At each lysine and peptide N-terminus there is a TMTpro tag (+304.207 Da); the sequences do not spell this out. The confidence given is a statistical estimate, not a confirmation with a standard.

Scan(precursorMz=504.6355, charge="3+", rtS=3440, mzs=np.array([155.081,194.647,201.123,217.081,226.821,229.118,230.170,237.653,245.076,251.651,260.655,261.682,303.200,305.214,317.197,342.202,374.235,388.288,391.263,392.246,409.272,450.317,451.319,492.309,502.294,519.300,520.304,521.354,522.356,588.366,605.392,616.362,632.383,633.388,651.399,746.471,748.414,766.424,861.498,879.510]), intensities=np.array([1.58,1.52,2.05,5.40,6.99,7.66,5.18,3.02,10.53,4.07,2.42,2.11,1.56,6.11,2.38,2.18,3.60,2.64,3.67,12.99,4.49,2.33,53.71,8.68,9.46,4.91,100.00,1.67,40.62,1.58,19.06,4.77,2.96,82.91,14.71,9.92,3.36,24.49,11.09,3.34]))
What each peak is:
mz,ion
451.319,y1
522.356,y2
261.682,y2^2
651.399,y3
766.424,y4
879.510,y5
392.246,b1
520.304,b2
633.388,b3
746.471,b4
861.498,b5
317.197,y3-18^2
748.414,y4-18
502.294,b2-18
616.362,b3-17
492.309,a2
605.392,a3
201.123,int. LD-28
217.081,int. DE-28
229.118,int. LD
245.076,int. DE
342.202,int. ILD
305.214,whole tag
Putative peptide: SQILDEAK
Conf.: 99%
Close rivals: none
Mods: only the fixed ones
Calculated monoisotopic mass: 1510.8852 Da
Share of listed intensity explained: 89%
Cleavages seen: 7 of 7
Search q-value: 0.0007
Observed mass: 1510.885 Da
Order taken from the database: none

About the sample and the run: Digestion of the proteins employed trypsin. What were the spectra measured on? Orbitrap Fusion Lumos.